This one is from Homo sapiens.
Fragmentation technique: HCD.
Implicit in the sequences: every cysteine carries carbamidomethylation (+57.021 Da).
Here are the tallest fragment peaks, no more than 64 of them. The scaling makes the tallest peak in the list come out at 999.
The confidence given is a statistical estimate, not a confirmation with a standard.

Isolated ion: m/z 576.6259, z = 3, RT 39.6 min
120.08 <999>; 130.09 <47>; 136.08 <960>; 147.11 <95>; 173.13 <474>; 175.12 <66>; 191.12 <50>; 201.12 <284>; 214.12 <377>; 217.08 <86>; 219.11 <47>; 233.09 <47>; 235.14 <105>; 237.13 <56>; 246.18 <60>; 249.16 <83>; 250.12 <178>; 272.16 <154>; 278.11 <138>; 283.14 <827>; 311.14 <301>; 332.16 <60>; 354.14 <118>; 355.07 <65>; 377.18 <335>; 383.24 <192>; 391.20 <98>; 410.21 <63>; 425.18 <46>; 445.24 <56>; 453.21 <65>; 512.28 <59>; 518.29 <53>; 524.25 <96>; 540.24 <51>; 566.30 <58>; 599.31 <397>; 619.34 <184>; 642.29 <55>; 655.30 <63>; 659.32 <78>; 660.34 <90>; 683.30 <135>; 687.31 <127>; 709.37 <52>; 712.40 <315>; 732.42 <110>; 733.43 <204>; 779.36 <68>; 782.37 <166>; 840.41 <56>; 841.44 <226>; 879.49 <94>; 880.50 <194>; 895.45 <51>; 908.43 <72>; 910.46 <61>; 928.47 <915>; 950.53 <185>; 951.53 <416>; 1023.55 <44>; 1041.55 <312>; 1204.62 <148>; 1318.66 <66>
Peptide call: FYVNYLSELSEHVK
Confidence: 99%
PTMs: none | Monoisotopic mass: 1726.8566 Da | Precursor error: -0.4 ppm | Cleavages seen: 12 of 13 | From protein: Rho GTPase-activating protein 1 (ARHGAP1, Q07960) | Organism: Homo sapiens | Measured neutral mass: 1726.856 Da | Order taken from the database: F1-Y2
Peaks accounted for: 120.08: F immonium, 130.09: y1-17, 136.08: Y immonium, 147.11: y1, 173.13: int LS-28, 201.12: int LS, 214.12: int VN, 217.08: int SE, 237.13: int HV, 246.18: y2, 250.12: int NY-28, 278.11: int NY, 283.14: a2, 311.14: b2, 354.14: int SEH, 377.18: int YVN, 383.24: y3, 391.20: int NYL, 410.21: b3, 453.21: int SEHV, 512.28: y4, 524.25: b4, 540.24: int YVNY, 599.31: y5, 659.32: a5, 687.31: b5, 709.37: y12^2, 712.40: y6, 782.37: b13-18^2, 841.44: y7, 910.46: y8-18, 928.47: y8, 1023.55: y9-18, 1041.55: y9, 1204.62: y10, 1318.66: y11